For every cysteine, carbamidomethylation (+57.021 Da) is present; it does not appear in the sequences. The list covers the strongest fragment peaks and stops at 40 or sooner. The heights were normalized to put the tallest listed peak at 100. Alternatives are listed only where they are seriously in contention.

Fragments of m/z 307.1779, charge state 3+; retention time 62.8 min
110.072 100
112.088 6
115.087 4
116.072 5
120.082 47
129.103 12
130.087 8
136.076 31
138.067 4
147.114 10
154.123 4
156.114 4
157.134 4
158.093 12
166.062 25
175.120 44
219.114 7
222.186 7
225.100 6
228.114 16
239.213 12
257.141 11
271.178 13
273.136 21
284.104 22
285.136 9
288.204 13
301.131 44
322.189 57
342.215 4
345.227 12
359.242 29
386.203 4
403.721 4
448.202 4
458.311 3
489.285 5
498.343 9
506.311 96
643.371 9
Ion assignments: 175.120 -> y1 +R, 288.204 -> y2 +L, 359.242 -> y3 +A, 506.311 -> y4 +F, 643.371 -> y5 +H, 322.189 -> y5²⁺, 403.721 -> y6²⁺ +Y, 158.093 -> y1-NH3, 271.178 -> y2-NH3, 342.215 -> y3-NH3, 489.285 -> y4-NH3, 219.114 -> FA internal, 257.141 -> HF-CO internal, 273.136 -> YH-CO internal, 285.136 -> HF internal, 301.131 -> YH internal, 448.202 -> YHF internal, 110.072 -> immonium H, 112.088 -> immonium R-NH3, 120.082 -> immonium F, 136.076 -> immonium Y
Plausible peptides: {"LYHFALR": "99%"}
Theoretical neutral mass: 918.5076 Da
Explained intensity: 77%
Bonds covered: 6 of 6
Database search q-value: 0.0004
Source protein: Carboxymuconolactone decarboxylase-like domain-containing protein (CAALFM_C111890WA, Q5A3J2)
Residues: 43-49
Organism: Candida albicans

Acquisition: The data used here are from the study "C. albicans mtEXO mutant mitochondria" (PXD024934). Taxon: Candida albicans. Sample details: material: isolated mitochondria; extract: FASP trypsin digest. Protein digestion was performed with trypsin. Spectra were recorded on LTQ Orbitrap Elite using HCD fragmentation.